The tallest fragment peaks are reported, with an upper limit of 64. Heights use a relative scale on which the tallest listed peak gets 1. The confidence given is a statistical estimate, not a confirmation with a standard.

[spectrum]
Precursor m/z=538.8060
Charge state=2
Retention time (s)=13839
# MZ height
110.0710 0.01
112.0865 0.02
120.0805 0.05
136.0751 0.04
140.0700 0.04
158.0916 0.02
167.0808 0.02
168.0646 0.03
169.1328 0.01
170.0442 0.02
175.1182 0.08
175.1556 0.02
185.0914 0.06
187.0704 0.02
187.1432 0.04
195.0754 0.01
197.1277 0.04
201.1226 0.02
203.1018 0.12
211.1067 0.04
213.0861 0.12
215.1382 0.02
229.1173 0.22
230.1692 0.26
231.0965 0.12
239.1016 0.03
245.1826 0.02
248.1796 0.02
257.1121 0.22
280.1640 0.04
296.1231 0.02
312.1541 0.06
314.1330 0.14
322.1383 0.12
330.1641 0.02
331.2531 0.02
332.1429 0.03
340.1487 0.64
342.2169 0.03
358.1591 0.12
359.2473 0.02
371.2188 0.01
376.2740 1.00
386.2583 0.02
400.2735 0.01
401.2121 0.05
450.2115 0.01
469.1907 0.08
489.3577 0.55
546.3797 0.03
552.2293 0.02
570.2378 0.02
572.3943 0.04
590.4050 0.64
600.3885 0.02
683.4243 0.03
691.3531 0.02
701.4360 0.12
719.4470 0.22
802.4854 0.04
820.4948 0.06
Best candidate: EVEETLK[TMT6plex], 0.98
Modifications: a TMT 6/10/11-plex tag on K7; Chemical formula: C44[13C]4H82N9[15N]O17; Monoisotopic mass: 1075.5964 Da; Mass error: +1.0 ppm; Intensity explained: 75%; Cleavages seen: 5 of 6; Neutral mass: 1075.597 Da
Ions assigned: 187.1432 int TL-CO; 197.1277 int TL-H2O; 201.1226 a2; 203.1018 int ET-CO; 211.1067 b2-H2O; 213.0861 int ET-H2O; 215.1382 int TL; 229.1173 b2; 230.1692 whole tag; 231.0965 int ET; 330.1641 a3; 340.1487 b3-H2O; 358.1591 b3; 359.2473 y1-NH3; 376.2740 y1; 469.1907 b4-H2O; 489.3577 y2; 570.2378 b5-H2O; 572.3943 y3-H2O; 590.4050 y3; 701.4360 y4-H2O; 719.4470 y4

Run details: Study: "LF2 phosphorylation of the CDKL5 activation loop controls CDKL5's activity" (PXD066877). The biological source of the sample is Chlamydomonas reinhardtii. The sample: method: TMT 6-plex, Q Exactive Plus. Digestion enzyme: trypsin. Fragment ions were generated by HCD.